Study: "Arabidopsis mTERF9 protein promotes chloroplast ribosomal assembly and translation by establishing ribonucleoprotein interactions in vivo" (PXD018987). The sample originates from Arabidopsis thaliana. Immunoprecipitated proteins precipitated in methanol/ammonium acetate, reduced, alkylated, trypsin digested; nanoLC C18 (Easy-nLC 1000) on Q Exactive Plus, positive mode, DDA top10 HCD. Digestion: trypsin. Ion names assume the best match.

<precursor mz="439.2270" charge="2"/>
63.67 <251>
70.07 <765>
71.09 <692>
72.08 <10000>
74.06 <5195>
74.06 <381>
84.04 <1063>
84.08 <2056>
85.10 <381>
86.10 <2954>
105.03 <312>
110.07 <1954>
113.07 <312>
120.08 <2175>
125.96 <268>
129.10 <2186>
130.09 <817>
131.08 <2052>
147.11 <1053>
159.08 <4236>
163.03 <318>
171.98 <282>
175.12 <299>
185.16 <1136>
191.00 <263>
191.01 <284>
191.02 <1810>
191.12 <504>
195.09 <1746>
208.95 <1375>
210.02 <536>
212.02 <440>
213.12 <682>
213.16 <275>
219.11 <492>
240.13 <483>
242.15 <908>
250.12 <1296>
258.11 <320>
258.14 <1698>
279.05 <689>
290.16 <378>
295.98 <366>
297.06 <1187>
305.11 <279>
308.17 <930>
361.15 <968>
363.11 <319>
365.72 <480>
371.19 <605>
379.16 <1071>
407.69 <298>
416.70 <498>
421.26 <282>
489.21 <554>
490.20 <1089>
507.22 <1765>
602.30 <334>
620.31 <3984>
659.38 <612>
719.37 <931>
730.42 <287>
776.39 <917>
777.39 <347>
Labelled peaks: 147.11 y1; 250.12 y2; 379.16 y3; 507.22 y4; 620.31 y5; 719.37 y6; 776.39 y7; 159.08 b2; 258.14 b3; 129.10 y1-18; 130.09 y1-17; 361.15 y3-18; 489.21 y4-18; 490.20 y4-17; 240.13 b3-18; 74.06 a1; 131.08 a2; 185.16 internal-VI-28; 213.16 internal-VI; 242.15 internal-IQ; 258.11 internal-QE; 371.19 internal-IQE; 72.08 imm(V); 84.04 imm(E-18); 84.08 imm(K-17); 86.10 imm(L/I)
Match: TGVIQECK (99%)
Mods: none; Calculated monoisotopic mass: 876.4375 Da; Mass error: +2.2 ppm; Backbone bonds with an ion: 7 of 7; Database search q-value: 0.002; Order taken from the database: none